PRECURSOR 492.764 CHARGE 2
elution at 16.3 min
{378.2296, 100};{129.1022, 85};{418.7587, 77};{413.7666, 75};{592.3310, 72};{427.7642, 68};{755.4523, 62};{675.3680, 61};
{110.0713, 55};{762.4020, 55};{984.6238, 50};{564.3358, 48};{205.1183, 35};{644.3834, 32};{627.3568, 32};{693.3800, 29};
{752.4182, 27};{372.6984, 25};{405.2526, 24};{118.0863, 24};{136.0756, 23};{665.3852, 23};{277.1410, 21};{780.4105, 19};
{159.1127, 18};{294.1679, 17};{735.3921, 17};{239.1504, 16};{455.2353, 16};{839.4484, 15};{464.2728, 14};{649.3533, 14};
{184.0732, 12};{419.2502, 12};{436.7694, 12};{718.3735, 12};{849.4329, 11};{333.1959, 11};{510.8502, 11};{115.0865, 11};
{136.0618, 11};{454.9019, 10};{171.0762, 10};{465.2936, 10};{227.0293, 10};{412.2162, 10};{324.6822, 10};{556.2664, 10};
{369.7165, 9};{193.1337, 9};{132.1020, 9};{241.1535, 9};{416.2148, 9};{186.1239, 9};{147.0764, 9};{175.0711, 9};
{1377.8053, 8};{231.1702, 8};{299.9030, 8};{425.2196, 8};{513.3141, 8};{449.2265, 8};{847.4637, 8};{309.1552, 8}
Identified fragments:
- y1, 118.0863
- y2, 205.1183
- y8, 847.4637
- b2, 294.1679
- b4, 464.2728
- b5, 592.3310
- b6, 693.3800
- b7, 780.4105
- b2-NH3, 277.1410
- b6-H2O, 675.3680
- b7-H2O, 762.4020
- b8-H2O, 849.4329
- b8-H2O²⁺, 425.2196
- a5, 564.3358
- a6, 665.3852
- a7, 752.4182
- imm. H, 110.0713
Peptide: HRIGQTSSV [confident]
Modified residues: none
Source protein: SWI/SNF-related matrix-associated actin-dependent regulator of chromatin subfamily A-like protein 1 (SMARCAL1, Q9NZC9)
Position in protein: 819-827
Species: Homo sapiens
Measured neutral mass: 983.513 Da

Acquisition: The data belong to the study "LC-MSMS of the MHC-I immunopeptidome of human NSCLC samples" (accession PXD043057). Sample source (organism): Homo sapiens. The spectra come from peptides that were not subjected to protease digestion. Acquisition was done on orbitrap.